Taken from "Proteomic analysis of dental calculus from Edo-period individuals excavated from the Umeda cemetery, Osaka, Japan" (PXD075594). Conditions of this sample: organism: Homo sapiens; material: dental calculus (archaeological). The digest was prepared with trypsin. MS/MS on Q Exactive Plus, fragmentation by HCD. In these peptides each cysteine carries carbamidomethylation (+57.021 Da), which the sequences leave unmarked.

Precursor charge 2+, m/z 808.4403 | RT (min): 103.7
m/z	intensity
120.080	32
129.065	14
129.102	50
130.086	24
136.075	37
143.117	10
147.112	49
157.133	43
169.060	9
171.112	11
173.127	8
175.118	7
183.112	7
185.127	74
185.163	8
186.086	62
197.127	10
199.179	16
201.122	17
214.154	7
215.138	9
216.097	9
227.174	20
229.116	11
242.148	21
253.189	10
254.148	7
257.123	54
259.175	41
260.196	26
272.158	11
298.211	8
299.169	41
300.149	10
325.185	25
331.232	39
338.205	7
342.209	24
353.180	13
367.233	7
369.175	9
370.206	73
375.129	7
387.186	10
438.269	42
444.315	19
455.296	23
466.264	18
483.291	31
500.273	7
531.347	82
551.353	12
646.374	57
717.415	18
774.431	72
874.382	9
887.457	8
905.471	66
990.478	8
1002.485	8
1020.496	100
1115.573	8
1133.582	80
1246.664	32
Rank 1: LAGQLLDMGADSIALK, probability 0.99
PTMs: none | Calculated mass: 1614.8651 Da | Precursor mass error: +0.6 ppm | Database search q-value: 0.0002 | Residues whose order the peaks leave open: L1-A2
Peak annotations: [(147.112, "y1"), (260.196, "y2"), (331.232, "y3"), (444.315, "y4"), (531.347, "y5"), (646.374, "y6"), (717.415, "y7"), (774.431, "y8"), (905.471, "y9"), (1020.496, "y10"), (1133.582, "y11"), (1246.664, "y12"), (185.127, "b2"), (242.148, "b3"), (370.206, "b4"), (483.291, "b5"), (129.102, "y1-H2O"), (130.086, "y1-NH3"), (887.457, "y9-H2O"), (1002.485, "y10-H2O"), (1115.573, "y11-H2O"), (353.180, "b4-NH3"), (466.264, "b5-NH3"), (157.133, "a2"), (214.154, "a3"), (342.209, "a4"), (455.296, "a5"), (129.065, "AG internal"), (173.127, "SI-CO internal"), (183.112, "SI-H2O internal"), (186.086, "GQ internal"), (199.179, "LL-CO internal"), (201.122, "SI internal"), (227.174, "LL internal"), (229.116, "LD internal"), (254.148, "SIA-H2O internal"), (257.123, "AGQ internal"), (272.158, "SIA internal"), (298.211, "IAL internal"), (299.169, "GQL internal"), (375.129, "DMGA internal"), (387.186, "ADSI internal")]